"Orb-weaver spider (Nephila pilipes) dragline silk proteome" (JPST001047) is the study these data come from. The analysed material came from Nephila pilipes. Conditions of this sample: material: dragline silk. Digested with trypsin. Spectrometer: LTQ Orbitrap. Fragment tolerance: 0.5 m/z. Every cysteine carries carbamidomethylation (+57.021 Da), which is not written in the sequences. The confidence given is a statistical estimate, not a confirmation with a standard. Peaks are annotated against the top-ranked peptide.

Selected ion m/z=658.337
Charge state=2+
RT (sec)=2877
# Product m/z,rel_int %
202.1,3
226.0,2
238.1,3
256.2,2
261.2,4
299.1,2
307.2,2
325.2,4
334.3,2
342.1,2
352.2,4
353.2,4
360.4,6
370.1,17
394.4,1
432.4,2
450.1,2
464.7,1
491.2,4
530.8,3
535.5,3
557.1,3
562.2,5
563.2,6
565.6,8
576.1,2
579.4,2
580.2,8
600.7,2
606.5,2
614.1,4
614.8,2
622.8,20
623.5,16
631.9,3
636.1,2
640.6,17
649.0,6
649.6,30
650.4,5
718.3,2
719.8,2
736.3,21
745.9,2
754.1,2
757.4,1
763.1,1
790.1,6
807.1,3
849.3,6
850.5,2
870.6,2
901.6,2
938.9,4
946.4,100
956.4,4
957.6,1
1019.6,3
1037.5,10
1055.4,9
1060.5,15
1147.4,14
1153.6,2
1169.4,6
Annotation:
mz,ion
491.2,y4
325.2,y6++
736.3,y7
849.3,y8
946.4,y9
1060.5,y10
530.8,y10++
1147.4,y11
622.8,y12++
370.1,b4
580.2,b6
956.4,b10
1055.4,b11
1169.4,b12
718.3,y7-H2O
238.1,b3-H2O
352.2,b4-H2O
450.1,b5-NH3
563.2,b6-NH3
1037.5,b11-H2O
850.5,y8 13C
957.6,b10 13C
Proposed sequence: APSNPLSSAMVNK
Confidence: 99%
Modifications: none | Formula: C55H94N16O19S | Protein match: Uncharacterized protein (NCL1_33065, A0A8X6NLL6) | Organism: Nephila pilipes | Residues whose order the peaks leave open: S8-A9